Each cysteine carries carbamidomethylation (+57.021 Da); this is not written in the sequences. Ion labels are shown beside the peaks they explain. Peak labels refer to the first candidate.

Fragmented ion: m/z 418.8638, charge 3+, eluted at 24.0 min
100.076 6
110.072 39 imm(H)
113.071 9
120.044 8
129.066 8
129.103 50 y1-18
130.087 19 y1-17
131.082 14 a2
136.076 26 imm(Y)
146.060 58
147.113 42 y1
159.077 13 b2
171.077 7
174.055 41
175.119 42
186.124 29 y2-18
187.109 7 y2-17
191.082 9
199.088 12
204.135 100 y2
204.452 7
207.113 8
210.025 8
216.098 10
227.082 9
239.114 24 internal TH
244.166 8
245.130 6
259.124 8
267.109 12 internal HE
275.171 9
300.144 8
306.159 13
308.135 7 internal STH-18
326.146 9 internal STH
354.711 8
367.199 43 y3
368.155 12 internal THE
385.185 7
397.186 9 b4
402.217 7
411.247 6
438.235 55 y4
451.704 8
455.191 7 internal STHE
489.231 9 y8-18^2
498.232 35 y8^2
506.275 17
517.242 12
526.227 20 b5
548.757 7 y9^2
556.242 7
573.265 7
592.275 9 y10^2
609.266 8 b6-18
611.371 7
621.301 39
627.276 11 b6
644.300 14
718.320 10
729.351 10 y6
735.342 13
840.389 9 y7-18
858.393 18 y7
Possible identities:
1) ASTHETW(kyn)AYGK, probability 0.90
Formula: C55H79N15O19
Calculated mass: 1253.5677 Da
Backbone bonds with an ion: 10 of 10
Species: Homo sapiens

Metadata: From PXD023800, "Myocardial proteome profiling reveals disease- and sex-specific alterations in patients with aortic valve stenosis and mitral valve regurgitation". The biological material was derived from Homo sapiens. The sample: run type: pooled QC; method: Q Exactive HF-X, label-free data-dependent acquisition, unfractionated. Protease used: trypsin. Fragmentation was done with HCD.